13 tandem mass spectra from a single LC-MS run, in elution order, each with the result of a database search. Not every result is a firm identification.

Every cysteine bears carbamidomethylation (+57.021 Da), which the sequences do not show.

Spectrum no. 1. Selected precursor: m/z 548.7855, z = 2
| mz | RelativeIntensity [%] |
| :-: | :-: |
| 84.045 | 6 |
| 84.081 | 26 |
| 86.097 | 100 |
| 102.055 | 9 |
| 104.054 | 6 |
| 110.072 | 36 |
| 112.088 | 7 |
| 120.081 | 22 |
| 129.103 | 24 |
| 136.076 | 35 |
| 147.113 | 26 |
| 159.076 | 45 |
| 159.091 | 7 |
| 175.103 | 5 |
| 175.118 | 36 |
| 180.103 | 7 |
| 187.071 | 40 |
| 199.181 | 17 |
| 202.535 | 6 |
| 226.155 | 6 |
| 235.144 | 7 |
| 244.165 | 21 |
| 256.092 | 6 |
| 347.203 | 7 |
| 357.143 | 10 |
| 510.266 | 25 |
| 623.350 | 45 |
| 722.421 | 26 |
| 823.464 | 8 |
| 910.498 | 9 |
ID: DASTVLYATR [99%]
Fragment annotation: 86.097 = imm(L/I), 159.076 = a2, 623.350 = y5, 187.071 = b2, 175.118 = y1, 136.076 = imm(Y), 722.421 = y6, 510.266 = y4, 357.143 = b4-H2O, 910.498 = y8, 823.464 = y7, 112.088 = imm(R-NH3), 347.203 = y3, 256.092 = b3-H2O

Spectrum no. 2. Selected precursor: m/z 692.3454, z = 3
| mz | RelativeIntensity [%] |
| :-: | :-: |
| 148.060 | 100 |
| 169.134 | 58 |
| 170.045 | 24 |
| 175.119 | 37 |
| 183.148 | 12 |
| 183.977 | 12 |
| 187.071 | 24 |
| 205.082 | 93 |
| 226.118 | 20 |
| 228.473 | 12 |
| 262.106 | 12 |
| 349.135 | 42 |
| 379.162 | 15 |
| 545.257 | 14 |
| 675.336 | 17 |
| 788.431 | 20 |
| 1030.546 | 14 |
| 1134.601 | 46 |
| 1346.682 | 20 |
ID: LPQYRPHEIPDPSPVSGGE [90%]
Fragment annotation: 148.060 = y1, 205.082 = y2, 1134.601 = b9, 349.135 = y4, 187.071 = y2-H2O, 1346.682 = b11, 226.118 = internal-PQ, 545.257 = y6, 262.106 = y3, 183.148 = a2

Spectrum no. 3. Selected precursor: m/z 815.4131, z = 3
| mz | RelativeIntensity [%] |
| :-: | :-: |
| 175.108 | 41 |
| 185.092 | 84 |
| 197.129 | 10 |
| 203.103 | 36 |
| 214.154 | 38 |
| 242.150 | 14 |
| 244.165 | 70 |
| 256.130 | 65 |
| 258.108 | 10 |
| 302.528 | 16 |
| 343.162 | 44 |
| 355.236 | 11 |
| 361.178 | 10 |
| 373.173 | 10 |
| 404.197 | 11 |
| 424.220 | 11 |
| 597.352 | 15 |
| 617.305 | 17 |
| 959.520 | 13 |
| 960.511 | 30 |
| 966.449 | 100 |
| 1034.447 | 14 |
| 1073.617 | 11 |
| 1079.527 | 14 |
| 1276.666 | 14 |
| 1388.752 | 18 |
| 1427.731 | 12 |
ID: TTASVDAALTSPLHLPHDAAACPK [90%]
Fragment annotation: 966.449 = y9, 185.092 = b2-H2O, 244.165 = y2, 256.130 = b3-H2O, 343.162 = b4-H2O, 175.108 = a2, 203.103 = b2, 617.305 = y6, 1079.527 = y10, 404.197 = y3, 258.108 = internal-DAA, 361.178 = b4, 373.173 = internal-ASVD

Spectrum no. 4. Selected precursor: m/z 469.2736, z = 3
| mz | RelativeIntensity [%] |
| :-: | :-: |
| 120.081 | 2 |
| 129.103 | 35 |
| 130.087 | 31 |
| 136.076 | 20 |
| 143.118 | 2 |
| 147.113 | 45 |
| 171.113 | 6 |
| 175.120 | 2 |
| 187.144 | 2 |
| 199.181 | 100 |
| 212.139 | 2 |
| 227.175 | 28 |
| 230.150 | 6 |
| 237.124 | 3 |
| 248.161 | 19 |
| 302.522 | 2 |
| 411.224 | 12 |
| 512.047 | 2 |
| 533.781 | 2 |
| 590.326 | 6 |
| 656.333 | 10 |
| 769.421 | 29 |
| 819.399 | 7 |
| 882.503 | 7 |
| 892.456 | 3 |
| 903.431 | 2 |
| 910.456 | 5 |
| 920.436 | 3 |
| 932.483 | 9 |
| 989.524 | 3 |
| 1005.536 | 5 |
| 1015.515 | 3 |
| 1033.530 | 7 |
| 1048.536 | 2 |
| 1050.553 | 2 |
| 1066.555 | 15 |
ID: ILLGVDRLDYTK [99%]
Fragment annotation: 199.181 = a2, 147.113 = y1, 129.103 = y1-H2O, 130.087 = y1-NH3, 227.175 = b2, 136.076 = imm(Y), 248.161 = y2, 1066.555 = y9, 411.224 = y3, 230.150 = y2-H2O, 590.326 = y10++, 171.113 = internal-LG, 910.456 = y7, 892.456 = y7-H2O, 1048.536 = y9-H2O, 143.118 = internal-LG-CO, 533.781 = y9++

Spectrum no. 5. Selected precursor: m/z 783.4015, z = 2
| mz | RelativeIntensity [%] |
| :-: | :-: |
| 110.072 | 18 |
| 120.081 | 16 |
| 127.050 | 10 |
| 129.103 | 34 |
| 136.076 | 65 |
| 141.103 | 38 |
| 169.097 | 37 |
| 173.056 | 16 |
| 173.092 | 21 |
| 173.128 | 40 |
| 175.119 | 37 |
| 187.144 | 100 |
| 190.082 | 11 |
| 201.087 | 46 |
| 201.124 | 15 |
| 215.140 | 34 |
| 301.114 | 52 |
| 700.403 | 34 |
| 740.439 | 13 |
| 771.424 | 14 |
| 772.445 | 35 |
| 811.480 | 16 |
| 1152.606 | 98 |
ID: DGQLPEDAPVAQIGR [90%]
Fragment annotation: 1152.606 = y11, 301.114 = b3, 175.119 = y1, 811.480 = y8, 173.056 = b2, 740.439 = y7

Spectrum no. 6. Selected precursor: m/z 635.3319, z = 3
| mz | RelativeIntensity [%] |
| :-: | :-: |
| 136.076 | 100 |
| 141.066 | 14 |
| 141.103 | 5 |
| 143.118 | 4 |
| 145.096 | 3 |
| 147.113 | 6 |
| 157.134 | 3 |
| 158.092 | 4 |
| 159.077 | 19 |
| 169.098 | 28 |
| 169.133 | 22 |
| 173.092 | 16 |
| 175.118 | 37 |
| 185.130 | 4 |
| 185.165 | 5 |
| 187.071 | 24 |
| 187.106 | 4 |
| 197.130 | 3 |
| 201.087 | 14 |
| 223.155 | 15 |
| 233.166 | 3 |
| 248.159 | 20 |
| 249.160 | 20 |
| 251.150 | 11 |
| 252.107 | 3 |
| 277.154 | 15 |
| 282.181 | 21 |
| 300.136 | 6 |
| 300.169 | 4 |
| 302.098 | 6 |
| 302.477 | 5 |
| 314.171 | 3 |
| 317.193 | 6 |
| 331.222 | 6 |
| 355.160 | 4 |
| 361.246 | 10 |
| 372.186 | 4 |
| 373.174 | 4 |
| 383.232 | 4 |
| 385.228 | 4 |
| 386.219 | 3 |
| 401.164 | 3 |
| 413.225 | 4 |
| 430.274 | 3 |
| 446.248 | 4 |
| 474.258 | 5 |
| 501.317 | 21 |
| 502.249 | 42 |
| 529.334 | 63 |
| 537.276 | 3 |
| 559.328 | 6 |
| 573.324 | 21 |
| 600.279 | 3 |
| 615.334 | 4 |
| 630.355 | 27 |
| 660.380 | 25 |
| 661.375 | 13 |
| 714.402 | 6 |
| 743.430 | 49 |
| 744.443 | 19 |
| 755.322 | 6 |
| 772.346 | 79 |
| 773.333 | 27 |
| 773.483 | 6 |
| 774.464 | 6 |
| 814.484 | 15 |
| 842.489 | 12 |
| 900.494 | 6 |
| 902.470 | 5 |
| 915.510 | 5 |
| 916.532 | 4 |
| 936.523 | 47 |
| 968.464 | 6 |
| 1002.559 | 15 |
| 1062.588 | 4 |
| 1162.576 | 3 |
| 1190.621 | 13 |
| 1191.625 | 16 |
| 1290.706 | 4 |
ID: GEDVKENPVYLMPAITK [99%]
Fragment annotation: 136.076 = imm(Y), 772.346 = b7, 529.334 = y5, 936.523 = y8, 660.380 = y6, 187.071 = b2, 282.181 = internal-PAI, 248.159 = y2, 159.077 = a2, 361.246 = y3, 147.113 = y1, 300.136 = internal-MPA, 968.464 = b9, 755.322 = b7-NH3, 302.098 = b3, 372.186 = internal-KEN, 615.334 = y11-NH3++, 373.174 = a4, 383.232 = internal-PAIT, 401.164 = b4
Another precursor seems to contribute: HIGGHIVGMSTALEAIAAR/3 at m/z 635.34, with 175.118 = y1, 251.150 = b2, 317.193 = y3, 430.274 = y4, 501.317 = y5, 502.249 = b5, 630.355 = y6, 714.402 = b7, 902.470 = b9, 1002.559 = y10, 1190.621 = y12

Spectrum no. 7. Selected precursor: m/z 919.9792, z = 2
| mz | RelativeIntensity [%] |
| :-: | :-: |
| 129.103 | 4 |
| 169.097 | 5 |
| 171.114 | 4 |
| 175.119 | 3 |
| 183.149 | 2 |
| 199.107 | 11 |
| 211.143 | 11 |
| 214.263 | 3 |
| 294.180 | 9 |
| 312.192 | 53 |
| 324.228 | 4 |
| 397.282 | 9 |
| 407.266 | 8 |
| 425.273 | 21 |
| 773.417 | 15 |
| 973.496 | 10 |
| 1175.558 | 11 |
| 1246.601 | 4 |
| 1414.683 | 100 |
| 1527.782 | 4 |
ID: TPLLPAASDAEPLSTAER [90%]
Fragment annotation: 1414.683 = y14, 312.192 = b3, 425.273 = b4, 773.417 = y7, 211.143 = internal-PL, 199.107 = b2, 1175.558 = y11, 973.496 = y9, 294.180 = b3-H2O, 397.282 = a4, 407.266 = b4-H2O, 169.097 = internal-PA, 171.114 = a2, 1527.782 = y15, 324.228 = internal-PLL, 1246.601 = y12, 175.119 = y1, 183.149 = internal-PL-CO

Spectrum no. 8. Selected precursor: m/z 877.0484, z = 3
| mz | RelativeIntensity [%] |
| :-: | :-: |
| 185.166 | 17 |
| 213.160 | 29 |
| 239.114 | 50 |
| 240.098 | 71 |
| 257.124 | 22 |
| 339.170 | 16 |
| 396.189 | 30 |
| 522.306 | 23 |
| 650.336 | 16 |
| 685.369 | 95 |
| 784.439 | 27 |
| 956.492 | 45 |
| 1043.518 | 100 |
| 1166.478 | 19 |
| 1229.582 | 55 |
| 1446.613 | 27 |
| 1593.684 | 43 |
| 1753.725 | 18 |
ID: QQVGYYHCFGCGESGDVYSFLR [90%]
Fragment annotation: 1043.518 = y9, 685.369 = y5, 240.098 = b2-NH3, 1229.582 = y11, 239.114 = b2-H2O, 956.492 = y8, 1593.684 = y14, 396.189 = b4-NH3, 784.439 = y6, 1446.613 = y13, 522.306 = y4, 257.124 = b2, 1166.478 = b9-NH3, 1753.725 = y15, 339.170 = b3-NH3

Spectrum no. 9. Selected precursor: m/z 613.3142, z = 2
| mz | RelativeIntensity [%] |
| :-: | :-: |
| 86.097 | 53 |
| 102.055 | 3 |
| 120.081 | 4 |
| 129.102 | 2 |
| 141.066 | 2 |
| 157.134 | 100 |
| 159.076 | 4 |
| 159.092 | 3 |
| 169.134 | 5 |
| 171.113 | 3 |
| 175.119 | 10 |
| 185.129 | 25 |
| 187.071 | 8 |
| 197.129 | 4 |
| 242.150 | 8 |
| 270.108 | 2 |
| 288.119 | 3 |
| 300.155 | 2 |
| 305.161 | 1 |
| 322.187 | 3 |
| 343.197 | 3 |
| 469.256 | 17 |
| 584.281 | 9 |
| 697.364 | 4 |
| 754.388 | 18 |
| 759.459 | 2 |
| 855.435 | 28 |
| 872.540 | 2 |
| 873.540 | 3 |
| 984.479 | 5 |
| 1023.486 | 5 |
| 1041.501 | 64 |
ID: AIGETGLDFFR [99%]
Fragment annotation: 157.134 = a2, 1041.501 = y9, 86.097 = imm(L/I), 855.435 = y7, 185.129 = b2, 754.388 = y6, 469.256 = y3, 175.119 = y1, 584.281 = y4, 187.071 = internal-GE, 242.150 = b3, 1023.486 = y9-H2O, 984.479 = y8, 159.076 = internal-TG, 697.364 = y5, 120.081 = imm(F), 322.187 = y2, 171.113 = internal-IG, 288.119 = internal-GET, 102.055 = imm(E), 300.155 = internal-IGE, 270.108 = internal-GET-H2O, 141.066 = internal-TG-H2O, 305.161 = y2-NH3

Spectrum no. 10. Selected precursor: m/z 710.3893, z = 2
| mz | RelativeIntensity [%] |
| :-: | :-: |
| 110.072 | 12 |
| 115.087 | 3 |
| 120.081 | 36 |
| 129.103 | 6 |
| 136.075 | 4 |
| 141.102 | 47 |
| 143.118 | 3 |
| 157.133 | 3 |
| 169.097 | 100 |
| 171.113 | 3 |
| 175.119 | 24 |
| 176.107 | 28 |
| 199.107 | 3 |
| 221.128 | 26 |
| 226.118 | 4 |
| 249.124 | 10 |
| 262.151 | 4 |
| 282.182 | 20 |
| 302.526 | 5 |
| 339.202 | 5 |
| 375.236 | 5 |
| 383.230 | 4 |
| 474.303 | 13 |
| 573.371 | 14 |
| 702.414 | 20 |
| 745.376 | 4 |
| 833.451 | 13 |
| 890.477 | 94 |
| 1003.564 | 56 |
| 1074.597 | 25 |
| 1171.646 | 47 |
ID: FTPALGMEVVLSR [99%]
Fragment annotation: 169.097 = internal-PA, 890.477 = y8, 1003.564 = y9, 1171.646 = y11, 141.102 = internal-PA-CO, 120.081 = imm(F), 221.128 = a2, 1074.597 = y10, 175.119 = y1, 702.414 = y6, 282.182 = internal-PAL, 573.371 = y5, 474.303 = y4, 833.451 = y7, 249.124 = b2, 375.236 = y3, 339.202 = internal-PALG, 383.230 = internal-TPAL, 262.151 = y2, 143.118 = internal-LG-CO, 199.107 = internal-TP, 171.113 = internal-LG

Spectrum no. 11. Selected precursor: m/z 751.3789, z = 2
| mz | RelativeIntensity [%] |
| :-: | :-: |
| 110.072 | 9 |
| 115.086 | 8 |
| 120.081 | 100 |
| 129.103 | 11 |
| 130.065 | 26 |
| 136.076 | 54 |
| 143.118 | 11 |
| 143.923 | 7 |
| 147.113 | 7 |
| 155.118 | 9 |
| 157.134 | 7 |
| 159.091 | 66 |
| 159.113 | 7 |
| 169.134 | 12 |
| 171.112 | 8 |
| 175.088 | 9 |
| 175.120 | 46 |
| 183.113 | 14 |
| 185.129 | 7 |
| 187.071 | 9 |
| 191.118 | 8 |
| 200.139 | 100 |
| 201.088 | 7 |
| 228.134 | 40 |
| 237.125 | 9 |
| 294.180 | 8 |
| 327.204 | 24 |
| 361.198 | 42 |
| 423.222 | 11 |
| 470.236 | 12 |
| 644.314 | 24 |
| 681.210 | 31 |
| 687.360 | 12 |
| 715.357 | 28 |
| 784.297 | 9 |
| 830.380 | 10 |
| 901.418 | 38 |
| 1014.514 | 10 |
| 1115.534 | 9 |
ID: LSWTIADAPADWR [99%]
Fragment annotation: 159.091 = imm(W), 175.120 = y1, 361.198 = y2, 901.418 = y8, 715.357 = y6, 644.314 = y5, 183.113 = b2-H2O, 470.236 = b4-H2O, 830.380 = y7, 1014.514 = y9, 1115.534 = y10

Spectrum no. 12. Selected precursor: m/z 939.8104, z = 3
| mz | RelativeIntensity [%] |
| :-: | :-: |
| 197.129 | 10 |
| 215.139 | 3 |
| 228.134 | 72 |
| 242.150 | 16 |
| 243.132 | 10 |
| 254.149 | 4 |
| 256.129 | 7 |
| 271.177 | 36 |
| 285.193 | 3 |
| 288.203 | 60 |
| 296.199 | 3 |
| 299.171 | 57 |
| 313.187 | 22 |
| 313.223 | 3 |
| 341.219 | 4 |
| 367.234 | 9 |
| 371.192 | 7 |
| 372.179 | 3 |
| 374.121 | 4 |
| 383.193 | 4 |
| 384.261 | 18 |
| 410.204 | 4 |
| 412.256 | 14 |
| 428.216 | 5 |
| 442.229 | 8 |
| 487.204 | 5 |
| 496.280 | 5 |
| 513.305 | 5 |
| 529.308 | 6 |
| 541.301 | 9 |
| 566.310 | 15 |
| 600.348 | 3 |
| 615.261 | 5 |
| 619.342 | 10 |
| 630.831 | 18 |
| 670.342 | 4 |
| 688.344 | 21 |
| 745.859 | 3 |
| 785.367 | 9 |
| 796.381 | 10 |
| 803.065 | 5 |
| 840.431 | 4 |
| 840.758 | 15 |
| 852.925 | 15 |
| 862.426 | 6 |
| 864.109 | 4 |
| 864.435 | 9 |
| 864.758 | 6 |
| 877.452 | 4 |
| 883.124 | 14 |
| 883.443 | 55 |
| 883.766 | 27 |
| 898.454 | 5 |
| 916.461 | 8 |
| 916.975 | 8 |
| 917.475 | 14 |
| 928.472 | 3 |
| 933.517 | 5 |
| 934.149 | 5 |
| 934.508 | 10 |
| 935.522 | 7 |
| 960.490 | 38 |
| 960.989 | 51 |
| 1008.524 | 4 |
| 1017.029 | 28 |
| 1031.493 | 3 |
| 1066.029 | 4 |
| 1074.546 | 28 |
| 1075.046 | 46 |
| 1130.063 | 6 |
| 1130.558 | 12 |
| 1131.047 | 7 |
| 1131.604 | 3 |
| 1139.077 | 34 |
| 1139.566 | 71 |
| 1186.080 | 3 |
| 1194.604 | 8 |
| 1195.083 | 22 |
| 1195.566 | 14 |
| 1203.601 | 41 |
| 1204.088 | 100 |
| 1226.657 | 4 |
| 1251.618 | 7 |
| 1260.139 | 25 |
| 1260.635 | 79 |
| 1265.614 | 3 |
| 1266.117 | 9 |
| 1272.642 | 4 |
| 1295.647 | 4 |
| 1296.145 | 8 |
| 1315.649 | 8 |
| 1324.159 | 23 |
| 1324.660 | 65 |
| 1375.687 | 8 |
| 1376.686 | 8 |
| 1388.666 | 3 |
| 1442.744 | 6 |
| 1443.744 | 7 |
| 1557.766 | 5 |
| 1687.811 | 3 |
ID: AVGALEEDISKLTDDELRNETTELR [99%]
Fragment annotation: 228.134 = b3, 1324.660 = y23++ isotope, 288.203 = y2, 299.171 = b4, 960.989 = y16++ isotope, 1075.046 = y18++ isotope, 1203.601 = y20++, 960.490 = y16++, 271.177 = y2-NH3, 1139.077 = y19++, 1017.029 = y17++, 1074.546 = y18++, 1260.139 = y21++, 1324.159 = y23++, 1195.083 = y20-NH3++, 688.344 = y11++, 384.261 = a5, 630.831 = y10++, 242.150 = internal-GAL, 566.310 = y9++, 852.925 = y14++, 412.256 = b5, 917.475 = y15++ isotope, 1130.558 = y19-NH3++, 796.381 = y13++, 243.132 = internal-LE, 197.129 = internal-LT-H2O, 619.342 = y5, 1266.117 = b23++ isotope, 541.301 = b6, 785.367 = b8, 1376.686 = y11 isotope, 1296.145 = y22++ isotope, 1375.687 = y11, 916.975 = y15++, 1315.649 = y23-NH3++, 371.192 = internal-GALE, 1443.744 = b14 isotope, 1251.618 = y21-NH3++, 1130.063 = y19-H2O++, 862.426 = y7, 1442.744 = b14, 487.204 = internal-LEED, 1557.766 = b15, 513.305 = a6, 898.454 = b9, 1066.029 = y18-NH3++, 374.121 = internal-EED, 670.342 = b7, 1295.647 = y22++, 1008.524 = y17-NH3++, 1226.657 = b12, 341.219 = internal-VGAL, 745.859 = y12++, 1687.811 = y14-NH3, 215.139 = internal-LT, 1131.604 = y9, 1265.614 = b23++, 372.179 = internal-LEE

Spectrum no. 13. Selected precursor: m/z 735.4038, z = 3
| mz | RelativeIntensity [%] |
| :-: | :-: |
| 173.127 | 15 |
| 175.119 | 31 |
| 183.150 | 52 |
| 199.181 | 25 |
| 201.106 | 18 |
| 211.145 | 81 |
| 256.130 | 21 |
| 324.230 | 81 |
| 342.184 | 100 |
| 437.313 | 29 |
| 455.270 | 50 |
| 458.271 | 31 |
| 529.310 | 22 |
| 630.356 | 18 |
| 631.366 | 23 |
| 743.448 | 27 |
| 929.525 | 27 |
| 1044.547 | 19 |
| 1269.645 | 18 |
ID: MPLLIPASLSHDWLTAPVSR [60%]; alternatively MPLLLPASLSHDWLTAPVSR [25%]
Fragment annotation (best match): 342.184 = b3, 324.230 = internal-PLL, 211.145 = internal-PL, 183.150 = internal-PL-CO, 455.270 = b4, 175.119 = y1, 458.271 = y4, 437.313 = internal-PLLI, 743.448 = y7, 929.525 = y8, 529.310 = y5, 256.130 = internal-PAS, 1044.547 = y9, 201.106 = a2, 630.356 = y6

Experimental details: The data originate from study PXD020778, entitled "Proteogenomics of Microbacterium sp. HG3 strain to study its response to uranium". Species sampled: Microbacterium sp. Experimental condition: strain: HG3. Peptides were produced with trypsin as the protease. Data acquired on Q Exactive HF.